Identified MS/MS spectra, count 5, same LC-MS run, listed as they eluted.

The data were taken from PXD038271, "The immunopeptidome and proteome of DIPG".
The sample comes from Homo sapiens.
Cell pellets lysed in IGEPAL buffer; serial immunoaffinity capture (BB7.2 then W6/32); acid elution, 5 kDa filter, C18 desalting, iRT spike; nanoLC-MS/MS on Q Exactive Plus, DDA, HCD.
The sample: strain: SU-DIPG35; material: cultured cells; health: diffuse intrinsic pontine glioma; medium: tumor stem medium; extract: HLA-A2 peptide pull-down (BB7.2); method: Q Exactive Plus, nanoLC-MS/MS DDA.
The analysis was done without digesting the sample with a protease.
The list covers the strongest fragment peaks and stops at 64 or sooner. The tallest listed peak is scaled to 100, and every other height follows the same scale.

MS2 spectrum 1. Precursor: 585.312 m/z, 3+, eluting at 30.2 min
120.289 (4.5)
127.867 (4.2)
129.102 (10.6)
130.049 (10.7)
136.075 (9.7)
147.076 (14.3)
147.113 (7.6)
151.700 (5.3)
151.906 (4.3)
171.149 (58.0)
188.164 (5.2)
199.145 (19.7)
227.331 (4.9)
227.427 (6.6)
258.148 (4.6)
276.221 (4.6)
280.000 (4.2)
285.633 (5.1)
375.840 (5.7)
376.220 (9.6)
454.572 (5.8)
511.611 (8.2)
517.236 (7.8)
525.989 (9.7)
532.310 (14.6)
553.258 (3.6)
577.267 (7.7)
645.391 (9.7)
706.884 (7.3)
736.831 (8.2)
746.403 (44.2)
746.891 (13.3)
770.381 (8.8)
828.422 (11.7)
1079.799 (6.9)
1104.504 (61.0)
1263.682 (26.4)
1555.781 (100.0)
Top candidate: VVYENM[+15.9949]KQTLGVTQK
How sure: 0.90
Also possible: none found
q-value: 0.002
From protein: Mitochondrial adenyl nucleotide antiporter SLC25A24 (SLC25A24, Q6NUK1)
Residues: 463-477
Peak labels: 1555.781 is y13, 171.149 is a2, 1263.682 is y11, 199.145 is b2, 532.310 is y5, 129.102 is y1-H2O, 136.075 is imm. Y, 645.391 is y6, 376.220 is y3, 147.113 is y1, 258.148 is y2-NH3

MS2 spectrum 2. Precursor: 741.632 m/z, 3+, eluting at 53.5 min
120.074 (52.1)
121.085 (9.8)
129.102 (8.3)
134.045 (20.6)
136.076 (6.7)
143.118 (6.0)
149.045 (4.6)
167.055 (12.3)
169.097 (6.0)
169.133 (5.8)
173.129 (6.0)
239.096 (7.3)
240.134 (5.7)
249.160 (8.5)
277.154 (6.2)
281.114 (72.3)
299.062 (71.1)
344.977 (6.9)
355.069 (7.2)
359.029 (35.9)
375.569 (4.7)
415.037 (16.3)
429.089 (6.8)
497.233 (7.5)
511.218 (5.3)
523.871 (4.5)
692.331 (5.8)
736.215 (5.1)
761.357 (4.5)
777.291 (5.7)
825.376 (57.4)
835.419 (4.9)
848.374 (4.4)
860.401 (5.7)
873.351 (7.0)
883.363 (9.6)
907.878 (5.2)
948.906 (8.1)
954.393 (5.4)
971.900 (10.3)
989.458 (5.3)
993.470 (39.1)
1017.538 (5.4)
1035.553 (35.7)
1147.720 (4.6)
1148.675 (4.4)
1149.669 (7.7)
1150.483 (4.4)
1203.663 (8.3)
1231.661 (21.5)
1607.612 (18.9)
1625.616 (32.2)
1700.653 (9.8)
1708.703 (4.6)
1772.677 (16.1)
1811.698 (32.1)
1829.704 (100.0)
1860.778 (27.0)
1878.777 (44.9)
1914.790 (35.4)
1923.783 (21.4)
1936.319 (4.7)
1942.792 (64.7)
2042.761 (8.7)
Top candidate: EKKEESEESDDDM[+15.9949]GFGLFD
How sure: 0.90
Also possible: none found
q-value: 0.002
From protein: Large ribosomal subunit protein P2 (RPLP2, P05387)
Residues: 97-115
Peak labels: 1829.704 is b16, 281.114 is y2, 1942.792 is b17, 1914.790 is a17, 1625.616 is b14, 1811.698 is b16-H2O, 134.045 is y1, 1607.612 is b14-H2O, 1772.677 is b15, 971.900 is b17 2+, 860.401 is b7, 240.134 is b2-H2O

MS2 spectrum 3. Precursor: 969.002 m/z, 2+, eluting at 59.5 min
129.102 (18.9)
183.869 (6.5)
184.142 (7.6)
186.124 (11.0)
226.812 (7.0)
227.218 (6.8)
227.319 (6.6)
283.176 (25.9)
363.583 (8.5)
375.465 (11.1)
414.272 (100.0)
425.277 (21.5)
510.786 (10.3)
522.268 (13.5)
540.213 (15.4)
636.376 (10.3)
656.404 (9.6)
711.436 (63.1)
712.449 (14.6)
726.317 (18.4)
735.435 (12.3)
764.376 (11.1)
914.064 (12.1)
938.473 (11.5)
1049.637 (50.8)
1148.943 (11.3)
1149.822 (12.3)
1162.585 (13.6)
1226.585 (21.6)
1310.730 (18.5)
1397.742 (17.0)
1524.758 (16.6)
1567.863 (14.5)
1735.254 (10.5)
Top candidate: GPNTGLSGGM[+15.9949]PGALPSLPGKI
How sure: 0.90
Also possible: none found
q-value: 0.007
From protein: Mitochondrial import receptor subunit TOM22 homolog (TOMM22, Q9NS69)
Residues: 122-142
Peak labels: 414.272 is y4, 711.436 is y7, 1049.637 is y11, 283.176 is PGK internal, 1226.585 is b14, 1310.730 is y14, 1397.742 is y15, 1567.863 is y17, 1162.585 is b14-CH4SO, 522.268 is b6-H2O, 186.124 is GK internal

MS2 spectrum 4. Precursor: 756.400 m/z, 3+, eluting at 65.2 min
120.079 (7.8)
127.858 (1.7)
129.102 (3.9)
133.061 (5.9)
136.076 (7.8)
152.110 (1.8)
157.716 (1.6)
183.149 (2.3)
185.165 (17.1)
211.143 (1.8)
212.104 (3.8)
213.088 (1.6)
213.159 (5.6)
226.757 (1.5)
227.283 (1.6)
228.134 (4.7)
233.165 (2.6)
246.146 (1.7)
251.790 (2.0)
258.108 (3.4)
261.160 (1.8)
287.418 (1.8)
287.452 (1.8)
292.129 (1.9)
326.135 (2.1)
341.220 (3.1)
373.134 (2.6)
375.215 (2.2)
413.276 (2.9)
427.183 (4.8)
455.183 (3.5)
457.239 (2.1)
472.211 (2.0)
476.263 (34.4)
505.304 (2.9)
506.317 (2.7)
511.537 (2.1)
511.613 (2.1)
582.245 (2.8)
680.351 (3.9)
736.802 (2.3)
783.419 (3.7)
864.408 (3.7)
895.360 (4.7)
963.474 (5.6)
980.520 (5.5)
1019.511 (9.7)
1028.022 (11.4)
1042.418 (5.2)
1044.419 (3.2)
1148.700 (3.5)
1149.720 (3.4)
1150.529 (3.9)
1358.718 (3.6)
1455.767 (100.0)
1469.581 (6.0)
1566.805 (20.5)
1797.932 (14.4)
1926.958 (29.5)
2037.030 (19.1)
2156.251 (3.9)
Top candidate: IVQEDVQPPGLKVWSDPFGR
How sure: 0.90
Also possible: none found
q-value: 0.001
From protein: Small integral membrane protein 20 (SMIM20, Q8N5G0)
Residues: 47-66
Peak labels: 1455.767 is y13, 476.263 is y4, 1926.958 is y17, 1566.805 is y14-NH3, 2037.030 is y18-H2O, 185.165 is a2, 1797.932 is y16, 1028.022 is y18 2+, 1019.511 is y18-NH3 2+, 120.079 is imm. F, 963.474 is y8, 213.159 is b2, 228.134 is VQ internal, 864.408 is y7, 783.419 is y14-H2O 2+, 1358.718 is y12, 258.108 is QE internal, 341.220 is b3, 373.134 is QED internal, 213.088 is DP internal

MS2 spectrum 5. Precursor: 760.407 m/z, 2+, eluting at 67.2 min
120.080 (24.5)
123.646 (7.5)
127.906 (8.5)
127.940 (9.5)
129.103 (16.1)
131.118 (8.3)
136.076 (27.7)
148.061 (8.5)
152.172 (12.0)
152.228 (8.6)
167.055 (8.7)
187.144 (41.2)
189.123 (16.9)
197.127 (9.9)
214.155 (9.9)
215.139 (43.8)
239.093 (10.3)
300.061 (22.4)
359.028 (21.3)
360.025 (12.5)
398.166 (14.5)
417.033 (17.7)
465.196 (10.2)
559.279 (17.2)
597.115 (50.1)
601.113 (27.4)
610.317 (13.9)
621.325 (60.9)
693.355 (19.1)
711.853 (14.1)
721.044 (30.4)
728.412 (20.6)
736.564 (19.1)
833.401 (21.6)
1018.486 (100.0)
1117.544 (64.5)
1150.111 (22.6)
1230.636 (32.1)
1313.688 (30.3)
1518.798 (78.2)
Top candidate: KSYELPDGQVITIG
How sure: 0.90
Also possible: none found
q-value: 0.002
Peak labels: 1018.486 is b9, 1117.544 is b10, 621.325 is b5, 1230.636 is b11, 1313.688 is b12-H2O, 136.076 is imm. Y, 833.401 is b7, 559.279 is b10 2+, 189.123 is y2, 398.166 is PDGQ internal, 610.317 is PDGQVI internal